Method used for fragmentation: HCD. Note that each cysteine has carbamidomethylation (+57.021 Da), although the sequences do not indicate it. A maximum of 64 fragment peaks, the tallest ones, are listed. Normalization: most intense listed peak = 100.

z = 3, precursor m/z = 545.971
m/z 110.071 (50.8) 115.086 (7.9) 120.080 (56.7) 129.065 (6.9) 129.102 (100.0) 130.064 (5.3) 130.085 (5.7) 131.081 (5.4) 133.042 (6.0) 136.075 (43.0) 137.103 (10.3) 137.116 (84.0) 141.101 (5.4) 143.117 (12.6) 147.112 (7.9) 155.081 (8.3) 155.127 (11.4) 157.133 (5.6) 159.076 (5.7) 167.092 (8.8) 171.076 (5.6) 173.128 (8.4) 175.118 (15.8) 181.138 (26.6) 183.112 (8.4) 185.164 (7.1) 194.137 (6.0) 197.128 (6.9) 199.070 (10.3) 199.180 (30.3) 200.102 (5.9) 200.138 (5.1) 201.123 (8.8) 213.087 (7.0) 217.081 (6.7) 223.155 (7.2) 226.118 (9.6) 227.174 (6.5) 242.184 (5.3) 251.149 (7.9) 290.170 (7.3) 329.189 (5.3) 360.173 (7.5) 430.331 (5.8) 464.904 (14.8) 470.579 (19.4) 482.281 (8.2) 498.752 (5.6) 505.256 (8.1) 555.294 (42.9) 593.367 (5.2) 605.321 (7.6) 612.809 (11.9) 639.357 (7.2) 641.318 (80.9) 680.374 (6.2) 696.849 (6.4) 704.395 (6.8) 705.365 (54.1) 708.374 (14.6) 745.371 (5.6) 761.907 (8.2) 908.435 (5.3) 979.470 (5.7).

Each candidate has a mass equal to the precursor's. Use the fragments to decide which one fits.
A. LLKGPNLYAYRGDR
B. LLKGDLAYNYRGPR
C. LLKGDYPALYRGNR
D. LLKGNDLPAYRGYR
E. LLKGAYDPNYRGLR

Option B: LLKGDLAYNYRGPR. Matched b and y ions per candidate: 6 for A, 9 for B, 7 for C, 6 for D and 6 for E.

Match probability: 0.99
Peaks accounted for: 641.318 (y(11)++); 705.365 (y(12)++); 136.075 (imm Y); 555.294 (y(9)++); 199.180 (a(2)+); 470.579 (y(12)+++); 175.118 (y(1)+); 612.809 (y(10)++); 761.907 (y(13)++); 227.174 (b(2)+); 696.849 (y(12)-NH3++); 979.470 (y(8)-NH3+); 498.752 (y(8)++); 745.371 (y(6)-NH3+); 908.435 (y(7)-NH3+); 329.189 (y(3)+)